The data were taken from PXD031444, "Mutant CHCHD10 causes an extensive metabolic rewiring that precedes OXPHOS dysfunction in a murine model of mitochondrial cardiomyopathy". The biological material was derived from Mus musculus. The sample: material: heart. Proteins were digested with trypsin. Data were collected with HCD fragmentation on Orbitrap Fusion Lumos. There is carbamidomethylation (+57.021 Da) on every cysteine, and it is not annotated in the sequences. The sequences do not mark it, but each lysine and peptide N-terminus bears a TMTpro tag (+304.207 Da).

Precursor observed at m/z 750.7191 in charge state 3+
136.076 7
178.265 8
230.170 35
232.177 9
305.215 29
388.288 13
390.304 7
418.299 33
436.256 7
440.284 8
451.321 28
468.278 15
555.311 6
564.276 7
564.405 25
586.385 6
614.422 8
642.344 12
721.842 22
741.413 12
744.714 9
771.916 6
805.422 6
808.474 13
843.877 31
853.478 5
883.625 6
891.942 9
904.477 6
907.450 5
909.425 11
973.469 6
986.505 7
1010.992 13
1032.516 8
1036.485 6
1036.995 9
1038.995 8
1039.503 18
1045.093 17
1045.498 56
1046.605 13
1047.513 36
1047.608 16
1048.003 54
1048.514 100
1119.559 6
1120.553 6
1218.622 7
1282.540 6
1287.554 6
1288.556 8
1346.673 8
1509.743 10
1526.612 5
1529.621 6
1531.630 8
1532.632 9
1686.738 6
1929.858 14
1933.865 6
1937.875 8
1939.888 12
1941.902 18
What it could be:
  YSSVYGASVSDEDLK and a sodium ion in place of a proton (+21.982 Da), position not fixed by the fragments (0.90)
Protein's organism: Mus musculus
What each peak is:
136.076 7 imm(Y)
178.265 8 ?
230.170 35 ?
232.177 9 ?
305.215 29 intact tag
388.288 13 ?
390.304 7 ?
418.299 33 ?
436.256 7 ?
440.284 8 a1
451.321 28 y1
468.278 15 b1
555.311 6 b2
564.276 7 ?
564.405 25 y2
586.385 6 ?
614.422 8 ?
642.344 12 b3
721.842 22 ?
741.413 12 b4
744.714 9 p-H2O+++
771.916 6 ?
805.422 6 ?
808.474 13 y4
843.877 31 ?
853.478 5 ?
883.625 6 ?
891.942 9 y14++
904.477 6 b5
907.450 5 ?
909.425 11 ?
973.469 6 ?
986.505 7 ?
1010.992 13 ?
1032.516 8 ?
1036.485 6 ?
1036.995 9 ?
1038.995 8 ?
1039.503 18 ?
1045.093 17 ?
1045.498 56 ?
1046.605 13 ?
1047.513 36 ?
1047.608 16 ?
1048.003 54 ?
1048.514 100 ?
1119.559 6 b8
1120.553 6 b8 M+1
1218.622 7 b9
1282.540 6 ?
1287.554 6 ?
1288.556 8 ?
1346.673 8 y10
1509.743 10 y11
1526.612 5 ?
1529.621 6 ?
1531.630 8 ?
1532.632 9 ?
1686.738 6 b13
1929.858 14 ?
1933.865 6 ?
1937.875 8 ?
1939.888 12 ?
1941.902 18 ?